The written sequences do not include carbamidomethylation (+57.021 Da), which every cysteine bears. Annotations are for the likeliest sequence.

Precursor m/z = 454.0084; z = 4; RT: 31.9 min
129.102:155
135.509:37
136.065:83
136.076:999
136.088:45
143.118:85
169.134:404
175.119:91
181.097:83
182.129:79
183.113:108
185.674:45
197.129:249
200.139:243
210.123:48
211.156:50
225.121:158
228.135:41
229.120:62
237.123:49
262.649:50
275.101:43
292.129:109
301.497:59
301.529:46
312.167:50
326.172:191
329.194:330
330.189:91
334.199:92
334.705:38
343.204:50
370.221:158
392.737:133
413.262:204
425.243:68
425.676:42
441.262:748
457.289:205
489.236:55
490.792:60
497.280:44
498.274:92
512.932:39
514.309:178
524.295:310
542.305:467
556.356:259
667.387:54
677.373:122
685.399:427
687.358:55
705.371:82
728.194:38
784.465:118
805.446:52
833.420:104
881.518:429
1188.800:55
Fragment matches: 175.119 -> y1 | 329.194 -> y3 | 457.289 -> y4 | 556.356 -> y5 | 685.399 -> y6 | 343.204 -> y6^2 | 784.465 -> y7 | 392.737 -> y7^2 | 881.518 -> y8 | 490.792 -> y9^2 | 370.221 -> b4 | 441.262 -> b5 | 542.305 -> b6 | 705.371 -> b7 | 833.420 -> b8 | 312.167 -> y3-NH3 | 667.387 -> y6-H2O | 334.199 -> y6-H2O^2 | 524.295 -> b6-H2O | 262.649 -> b6-H2O^2 | 687.358 -> b7-H2O | 413.262 -> a5 | 514.309 -> a6 | 677.373 -> a7 | 169.134 -> internal VP-CO | 197.129 -> internal VP | 200.139 -> internal QV-CO | 228.135 -> internal QV | 229.120 -> internal VE | 292.129 -> internal YQ | 326.172 -> internal PVE | 136.076 -> Imm-Y
Best candidate: RVGGATYQVPVEVKPGR (99%)
Modified residues: none; Formula: C80H133N25O23; Precursor mass error: +2.1 ppm; Matched intensity: 80%; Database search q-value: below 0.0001; Residues the ladder does not order: R1-G4, P15-G16

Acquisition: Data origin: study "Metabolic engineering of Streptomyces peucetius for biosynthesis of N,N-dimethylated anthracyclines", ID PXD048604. Species: Streptomyces peucetius subsp. caesius. The digest was prepared with trypsin. Acquisition: HCD on Q Exactive HF.